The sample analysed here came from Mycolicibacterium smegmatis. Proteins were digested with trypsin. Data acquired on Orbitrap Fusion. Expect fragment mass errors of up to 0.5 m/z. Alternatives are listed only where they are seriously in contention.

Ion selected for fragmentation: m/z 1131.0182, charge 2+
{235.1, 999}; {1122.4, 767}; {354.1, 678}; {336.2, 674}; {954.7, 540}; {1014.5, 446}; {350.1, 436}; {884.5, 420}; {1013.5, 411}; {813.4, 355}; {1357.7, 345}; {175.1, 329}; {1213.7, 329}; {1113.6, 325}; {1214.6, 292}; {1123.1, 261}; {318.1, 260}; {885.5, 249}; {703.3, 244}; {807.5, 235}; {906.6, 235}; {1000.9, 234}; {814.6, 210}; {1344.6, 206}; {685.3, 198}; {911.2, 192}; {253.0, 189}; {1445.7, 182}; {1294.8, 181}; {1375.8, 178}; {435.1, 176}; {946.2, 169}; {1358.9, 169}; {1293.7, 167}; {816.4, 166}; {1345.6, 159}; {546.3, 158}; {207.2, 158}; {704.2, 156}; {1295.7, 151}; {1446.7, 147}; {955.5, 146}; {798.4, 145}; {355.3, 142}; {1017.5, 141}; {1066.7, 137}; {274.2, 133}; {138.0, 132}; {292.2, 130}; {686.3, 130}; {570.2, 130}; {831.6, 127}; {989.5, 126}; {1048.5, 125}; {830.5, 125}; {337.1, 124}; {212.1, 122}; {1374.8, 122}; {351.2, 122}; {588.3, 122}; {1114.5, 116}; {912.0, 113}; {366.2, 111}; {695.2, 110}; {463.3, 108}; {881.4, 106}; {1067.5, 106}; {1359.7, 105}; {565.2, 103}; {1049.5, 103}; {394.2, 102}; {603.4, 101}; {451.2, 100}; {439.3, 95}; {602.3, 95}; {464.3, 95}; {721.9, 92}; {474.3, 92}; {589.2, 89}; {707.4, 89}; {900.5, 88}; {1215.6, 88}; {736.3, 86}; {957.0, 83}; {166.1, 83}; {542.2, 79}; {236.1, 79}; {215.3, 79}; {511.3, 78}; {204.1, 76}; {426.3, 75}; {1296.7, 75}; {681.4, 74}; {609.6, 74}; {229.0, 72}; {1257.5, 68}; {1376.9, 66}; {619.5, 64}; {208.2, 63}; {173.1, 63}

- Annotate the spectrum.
  y1 +R (175.1); y3 +YT (439.3); y4 +Y (602.3); y6 +PN (813.4); y7 +A (884.5); y8 +E (1013.5); y10 +TV (1213.7); y11 +M (1344.6); y12 +T (1445.7); y16++ (954.7); y18++ +SH (1066.7); b3 +ESH (354.1); b4 +P (451.2); b5 +H (588.3); b6 +D (703.3); b7 +I (816.4); b9 +TM (1048.5); b3-H2O (336.2); b5-H2O (570.2); b6-H2O (685.3); b7-H2O (798.4); precursor-H2O++ (1122.4); b3 isotope (355.3); y6 isotope (814.6); y7 isotope (885.5); b9 isotope (1049.5); y10 isotope (1214.6); y11 isotope (1345.6); y12 isotope (1446.7)

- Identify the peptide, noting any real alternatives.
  {"ESHPHDITMTVEAPNYYTR": "almost certain"}

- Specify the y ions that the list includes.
  y1, y3, y4, y6, y7, y8, y10, y11, y12, y16 and y18.

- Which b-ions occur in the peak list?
  b3, b4, b5, b6, b7 and b9.